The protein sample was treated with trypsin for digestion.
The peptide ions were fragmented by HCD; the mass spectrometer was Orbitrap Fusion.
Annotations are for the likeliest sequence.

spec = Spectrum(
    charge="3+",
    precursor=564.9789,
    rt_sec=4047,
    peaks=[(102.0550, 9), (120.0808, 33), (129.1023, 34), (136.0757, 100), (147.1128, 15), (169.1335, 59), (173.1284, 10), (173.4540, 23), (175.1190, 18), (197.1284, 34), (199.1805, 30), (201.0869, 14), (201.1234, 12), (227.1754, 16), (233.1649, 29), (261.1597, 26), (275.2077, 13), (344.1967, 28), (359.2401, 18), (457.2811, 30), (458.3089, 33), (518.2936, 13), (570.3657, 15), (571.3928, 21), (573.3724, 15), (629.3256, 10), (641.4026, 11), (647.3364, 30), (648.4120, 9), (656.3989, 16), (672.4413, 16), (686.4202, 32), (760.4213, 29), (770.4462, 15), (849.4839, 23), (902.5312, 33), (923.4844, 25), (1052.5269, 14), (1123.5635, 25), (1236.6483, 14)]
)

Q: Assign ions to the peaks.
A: 147.1128 y1 | 275.2077 y2 | 518.2936 y4 | 647.3364 y5 | 760.4213 y6 | 923.4844 y7 | 1052.5269 y8 | 1123.5635 y9 | 1236.6483 y10 | 197.1284 b2 | 344.1967 b3 | 457.2811 b4 | 570.3657 b5 | 641.4026 b6 | 770.4462 b7 | 129.1023 y1-H2O | 629.3256 y5-H2O | 169.1335 a2 | 199.1805 internal II-CO | 201.0869 internal AE | 227.1754 internal II | 233.1649 internal FI-CO | 261.1597 internal FI | 102.0550 immonium E | 120.0808 immonium F | 136.0757 immonium Y

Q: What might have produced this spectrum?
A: PVFIIAEYLENEKK
Reliability: high
Other contenders: nothing close